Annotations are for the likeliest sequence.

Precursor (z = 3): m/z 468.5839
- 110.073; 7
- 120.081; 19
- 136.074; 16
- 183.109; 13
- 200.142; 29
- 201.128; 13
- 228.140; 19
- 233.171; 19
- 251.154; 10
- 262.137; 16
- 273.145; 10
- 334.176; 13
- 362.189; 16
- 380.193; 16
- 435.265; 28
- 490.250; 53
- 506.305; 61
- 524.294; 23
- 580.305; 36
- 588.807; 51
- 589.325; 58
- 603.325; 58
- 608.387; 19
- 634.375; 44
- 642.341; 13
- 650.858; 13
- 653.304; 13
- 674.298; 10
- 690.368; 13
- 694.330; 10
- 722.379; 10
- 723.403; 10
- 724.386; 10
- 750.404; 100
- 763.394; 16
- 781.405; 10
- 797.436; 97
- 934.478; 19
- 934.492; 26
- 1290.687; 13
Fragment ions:
- 110.07: H immonium
- 120.08: F immonium
- 136.07: Y immonium
- 200.14: a2+
- 380.19: internal ELH
- 435.27: y3+
- 506.31: y4+
- 524.29: y8++
- 580.31: y9-NH3++
- 588.81: y9++
- 634.38: y5+
- 797.44: y6+
- 934.49: y7+
Putative peptide: NLELHYQAFLR - 99%
Elemental formula: C65H98N18O17
Precursor mass error: -4.2 ppm
Explained intensity: 44%
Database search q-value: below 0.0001
Measured neutral mass: 1402.730 Da
Order taken from the database: N1-L2, F9-R11

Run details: Proteins were cut into peptides with trypsin.